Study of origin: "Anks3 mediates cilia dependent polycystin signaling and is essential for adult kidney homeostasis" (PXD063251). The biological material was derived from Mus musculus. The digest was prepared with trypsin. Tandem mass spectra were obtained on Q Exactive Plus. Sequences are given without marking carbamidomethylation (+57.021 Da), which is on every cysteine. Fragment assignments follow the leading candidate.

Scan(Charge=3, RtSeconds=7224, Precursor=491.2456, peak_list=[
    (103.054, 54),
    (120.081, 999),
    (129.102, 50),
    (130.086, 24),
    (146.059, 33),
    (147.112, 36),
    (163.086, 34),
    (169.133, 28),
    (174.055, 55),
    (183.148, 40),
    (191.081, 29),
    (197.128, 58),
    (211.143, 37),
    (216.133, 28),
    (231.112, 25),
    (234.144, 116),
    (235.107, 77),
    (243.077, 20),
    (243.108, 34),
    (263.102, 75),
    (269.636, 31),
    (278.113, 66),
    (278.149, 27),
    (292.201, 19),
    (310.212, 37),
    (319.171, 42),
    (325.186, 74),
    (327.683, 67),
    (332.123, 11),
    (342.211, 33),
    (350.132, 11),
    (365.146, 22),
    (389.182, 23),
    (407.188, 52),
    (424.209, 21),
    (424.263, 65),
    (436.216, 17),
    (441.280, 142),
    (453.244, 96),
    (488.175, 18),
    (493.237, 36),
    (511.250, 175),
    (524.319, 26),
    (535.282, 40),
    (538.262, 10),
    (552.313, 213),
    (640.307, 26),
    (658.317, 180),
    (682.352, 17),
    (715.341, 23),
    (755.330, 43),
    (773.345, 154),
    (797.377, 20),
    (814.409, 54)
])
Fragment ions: y(1) 147.112 | y(2) 234.144 | y(4) 511.250 | y(5) 658.317 | y(6) 773.345 | b(2) 197.128 | b(3) 310.212 | b(5) 552.313 | b(7) 814.409 | y(1)-H2O 129.102 | y(1)-NH3 130.086 | y(2)-H2O 216.133 | y(3)-NH3 407.188 | y(4)-H2O 493.237 | y(5)-H2O 640.307 | y(6)-H2O 755.330 | b(3)-H2O 292.201 | b(5)-NH3 535.282 | b(6)-NH3 682.352 | b(7)-NH3 797.377 | a(2) 169.133 | a(5) 524.319 | PL-CO internal 183.148 | PL internal 211.143 | FS internal 235.107 | NQ internal 243.108 | FD internal 263.102 | SW(kyn) internal 278.113 | PLN internal 325.186 | DFS-H2O internal 332.123 | DFS internal 350.132 | SW(kyn)S internal 365.146 | PLNQ internal 453.244 | PLNQFD internal 715.341 | Imm-F 120.081
Peptide call: VPLNQFDFSW(kyn)SK, 90%
Elemental formula: C69H98N16O20
Explained intensity: 80%
Bond coverage: 8 of 11
Protein match: ATP-dependent RNA helicase DDX18 (Ddx18, Q8K363)
Position in protein: 536-547
Taxon: Mus musculus
Neutral mass: 1470.715 Da
Residues whose order the peaks leave open: V1-P2, N4-Q5, S9-W10